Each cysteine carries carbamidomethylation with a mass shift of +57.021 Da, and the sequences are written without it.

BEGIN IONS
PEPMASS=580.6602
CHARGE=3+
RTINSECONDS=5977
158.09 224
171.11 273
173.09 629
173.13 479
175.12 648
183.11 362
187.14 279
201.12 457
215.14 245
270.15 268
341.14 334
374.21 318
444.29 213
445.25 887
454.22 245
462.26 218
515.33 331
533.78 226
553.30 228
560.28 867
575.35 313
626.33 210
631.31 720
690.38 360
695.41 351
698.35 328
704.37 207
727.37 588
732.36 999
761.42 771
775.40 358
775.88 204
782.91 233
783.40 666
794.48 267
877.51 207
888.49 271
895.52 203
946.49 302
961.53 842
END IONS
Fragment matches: 158.09 is y1-NH3 | 175.12 is y1 | 341.14 is internal PDGA | 374.21 is y4 | 445.25 is y5 | 560.28 is y6 | 631.31 is y7 | 695.41 is b7 | 732.36 is y8 | 794.48 is b8 | 877.51 is b9-H2O | 895.52 is b9 | 946.49 is y10
Plausible peptides:
- KLPDGALVTLTADAAAGR, 99%
PTMs: none
Molecular formula: C75H130N22O25
Monoisotopic mass: 1738.9577 Da
Mass error: +0.6 ppm
Intensity explained: 39%
Protein: Beta sliding clamp (dnaN, Q5LWV3)
Species: Ruegeria pomeroyi
Measured neutral mass: 1738.959 Da
Order taken from the database: K1-L7, A15-G17

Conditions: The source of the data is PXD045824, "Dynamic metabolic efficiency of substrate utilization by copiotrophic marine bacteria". The study's record names Alteromonas macleodii and Ruegeria pomeroyi DSS-3. Sample details: strain: DSS-3; material: cells; medium: acetate. Enzyme used for proteolysis: trypsin. Instrument = Orbitrap Fusion.